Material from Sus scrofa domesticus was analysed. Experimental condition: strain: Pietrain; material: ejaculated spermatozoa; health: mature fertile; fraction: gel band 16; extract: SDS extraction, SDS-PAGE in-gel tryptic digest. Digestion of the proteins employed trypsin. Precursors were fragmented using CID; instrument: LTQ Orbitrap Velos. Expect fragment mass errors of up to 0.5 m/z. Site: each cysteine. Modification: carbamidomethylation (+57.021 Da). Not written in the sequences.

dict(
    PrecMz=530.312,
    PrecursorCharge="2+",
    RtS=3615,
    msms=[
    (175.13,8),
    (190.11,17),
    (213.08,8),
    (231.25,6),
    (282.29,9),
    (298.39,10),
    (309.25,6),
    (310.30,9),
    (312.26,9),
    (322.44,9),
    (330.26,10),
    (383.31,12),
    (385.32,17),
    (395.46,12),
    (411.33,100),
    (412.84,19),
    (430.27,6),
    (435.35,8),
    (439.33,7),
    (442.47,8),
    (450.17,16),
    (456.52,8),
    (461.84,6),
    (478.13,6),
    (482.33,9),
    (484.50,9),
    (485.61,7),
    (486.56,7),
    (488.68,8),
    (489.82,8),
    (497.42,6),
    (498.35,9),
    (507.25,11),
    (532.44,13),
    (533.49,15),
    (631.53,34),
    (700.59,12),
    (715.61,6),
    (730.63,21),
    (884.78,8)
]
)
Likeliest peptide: ETVVVPIFR
Confidence: 0.99
PTMs: none | Explained intensity: 43% | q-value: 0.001
What each peak is:
* 175.13 = y1
* 231.25 = b2
* 312.26 = b3-18
* 322.44 = y2
* 330.26 = b3
* 411.33 = b4-18
* 435.35 = y3
* 532.44 = y4
* 631.53 = y5
* 730.63 = y6